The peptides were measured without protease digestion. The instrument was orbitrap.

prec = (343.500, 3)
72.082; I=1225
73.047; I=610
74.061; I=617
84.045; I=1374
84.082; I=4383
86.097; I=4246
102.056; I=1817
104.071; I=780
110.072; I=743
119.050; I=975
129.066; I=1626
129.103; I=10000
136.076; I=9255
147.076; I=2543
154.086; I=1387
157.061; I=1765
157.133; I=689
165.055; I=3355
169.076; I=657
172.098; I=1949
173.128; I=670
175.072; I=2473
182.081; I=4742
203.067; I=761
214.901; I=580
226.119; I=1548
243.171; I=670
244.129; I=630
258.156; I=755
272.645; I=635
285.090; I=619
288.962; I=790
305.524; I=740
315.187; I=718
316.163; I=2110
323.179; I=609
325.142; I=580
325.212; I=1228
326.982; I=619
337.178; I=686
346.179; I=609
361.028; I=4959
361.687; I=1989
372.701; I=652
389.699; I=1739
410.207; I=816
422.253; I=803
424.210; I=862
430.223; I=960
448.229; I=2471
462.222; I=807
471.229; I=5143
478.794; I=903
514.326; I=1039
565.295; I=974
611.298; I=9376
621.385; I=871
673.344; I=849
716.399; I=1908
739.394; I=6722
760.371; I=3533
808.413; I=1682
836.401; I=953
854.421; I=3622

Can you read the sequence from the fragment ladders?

The precursor sits at m/z 343.500 with charge 3+, so the neutral mass is 1027.478 Da.

From the C-terminus, the y series, with water plus one proton (19.018) as its origin:
y1 182.081: +163.063 = Y
y2 285.090: +103.009 = C
y 611.298: +326.208 = an open gap
y 739.394: +128.096 = K
y 854.421: +115.027 = D
Subtracting the last y ion from MH+: 174.06 = a mass that would fit A + C, or S + S

So far the sequence reads <174.06>DK<326.208>CY, with masses in place of the unread parts.

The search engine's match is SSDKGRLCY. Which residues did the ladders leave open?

- SS: calculated 174.064, observed 174.06
- GRL: calculated 326.207, observed 326.208
Total: 1027.476 Da calculated, 1027.478 Da from the precursor.

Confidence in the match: 0.99
Fragment annotation:
84.08  K-NH3 immonium
86.10  L/I immonium
136.08  Y immonium
147.08  a(2)
157.06  b(2)-H2O
175.07  b(2)
182.08  y(1)
203.07  internal SD
244.13  internal DK
285.09  y(2)
316.16  b(6)++
361.69  y(6)-NH3++
372.70  b(7)++
424.21  b(8)++
430.22  internal GRLC
462.22  y(8)-H2O++
471.23  y(8)++
611.30  y(5)
739.39  y(6)
854.42  y(7)